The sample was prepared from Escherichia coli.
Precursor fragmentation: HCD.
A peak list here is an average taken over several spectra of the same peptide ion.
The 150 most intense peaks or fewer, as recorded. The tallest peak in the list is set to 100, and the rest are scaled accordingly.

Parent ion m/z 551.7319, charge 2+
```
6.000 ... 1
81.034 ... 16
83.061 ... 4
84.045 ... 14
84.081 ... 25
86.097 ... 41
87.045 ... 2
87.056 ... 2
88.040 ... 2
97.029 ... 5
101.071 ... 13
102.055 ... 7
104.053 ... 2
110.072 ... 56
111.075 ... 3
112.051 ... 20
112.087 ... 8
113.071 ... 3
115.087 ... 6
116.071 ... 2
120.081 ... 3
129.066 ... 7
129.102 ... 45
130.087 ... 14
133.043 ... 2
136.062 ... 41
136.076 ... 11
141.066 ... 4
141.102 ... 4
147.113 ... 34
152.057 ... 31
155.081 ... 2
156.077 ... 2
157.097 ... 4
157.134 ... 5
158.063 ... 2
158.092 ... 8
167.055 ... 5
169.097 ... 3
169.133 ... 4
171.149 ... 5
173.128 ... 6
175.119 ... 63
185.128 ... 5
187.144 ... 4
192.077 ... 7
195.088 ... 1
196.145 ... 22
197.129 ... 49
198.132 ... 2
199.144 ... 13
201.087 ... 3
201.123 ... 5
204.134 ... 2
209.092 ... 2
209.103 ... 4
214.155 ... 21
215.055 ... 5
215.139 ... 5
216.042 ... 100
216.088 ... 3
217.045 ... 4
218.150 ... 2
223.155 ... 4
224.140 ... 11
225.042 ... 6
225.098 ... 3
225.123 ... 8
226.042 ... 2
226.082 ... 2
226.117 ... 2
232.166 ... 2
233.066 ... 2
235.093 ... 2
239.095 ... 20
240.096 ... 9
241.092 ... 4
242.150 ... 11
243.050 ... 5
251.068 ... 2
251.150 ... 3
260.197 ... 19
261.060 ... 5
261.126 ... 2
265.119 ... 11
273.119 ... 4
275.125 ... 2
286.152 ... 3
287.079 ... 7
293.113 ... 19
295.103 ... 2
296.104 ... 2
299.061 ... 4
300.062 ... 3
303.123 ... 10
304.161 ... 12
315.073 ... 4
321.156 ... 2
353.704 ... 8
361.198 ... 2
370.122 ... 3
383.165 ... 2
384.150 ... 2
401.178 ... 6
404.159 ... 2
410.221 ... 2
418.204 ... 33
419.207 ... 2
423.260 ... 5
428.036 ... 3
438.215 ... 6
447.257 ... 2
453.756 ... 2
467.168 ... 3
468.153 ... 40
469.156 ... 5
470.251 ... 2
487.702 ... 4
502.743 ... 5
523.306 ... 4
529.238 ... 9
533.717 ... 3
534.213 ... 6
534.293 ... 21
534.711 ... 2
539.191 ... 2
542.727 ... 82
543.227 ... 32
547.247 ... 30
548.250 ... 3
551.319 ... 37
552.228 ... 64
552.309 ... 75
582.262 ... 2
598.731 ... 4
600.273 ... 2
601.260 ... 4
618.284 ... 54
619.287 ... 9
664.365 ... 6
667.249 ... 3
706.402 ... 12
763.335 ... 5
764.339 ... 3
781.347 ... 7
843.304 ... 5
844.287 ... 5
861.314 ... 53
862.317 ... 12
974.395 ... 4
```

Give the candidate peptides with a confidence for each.
QLY(ph)AENER 99%

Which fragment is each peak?
84.045 immonium E-H2O, 86.097 immonium L/I, 87.056 immonium N, 101.071 a1, 102.055 immonium E, 112.087 immonium R-NH3, 136.076 immonium Y, 158.092 y1-NH3, 175.119 y1, 201.087 internal AE, 214.155 a2, 216.042 immonium Y(ph), 217.045 immonium Y(ph)+i, 224.140 b2-H2O, 225.123 b2-NH3, 242.150 b2, 265.119 y4-H2O^2, 286.152 y2-H2O, 287.079 internal Y(ph)A-CO, 304.161 y2, 315.073 internal Y(ph)A, 401.178 y3-NH3, 418.204 y3, 419.207 y3+i, 467.168 b3-H2O, 468.153 b3-NH3, 469.156 b3-NH3+i, 487.702 y7^2, 502.743 prec-H3PO4^2, 529.238 y4-H2O, 539.191 b4-NH3, 542.727 prec-H2O^2, 543.227 prec-H2O^2+i, 547.247 y4, 548.250 y4+i, 600.273 y5-H2O, 601.260 y5-NH3, 618.284 y5, 619.287 y5+i, 667.249 b5-H2O, 843.304 y6-H2O, 844.287 y6-NH3, 861.314 y6, 862.317 y6+i, 974.395 y7

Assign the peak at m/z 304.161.
That's y2 at m/z 304.161, in other words the last 2 residues (ER), charge 1+.

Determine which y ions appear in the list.
y1, y2, y3, y4, y5, y6 and y7.

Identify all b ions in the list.
b2.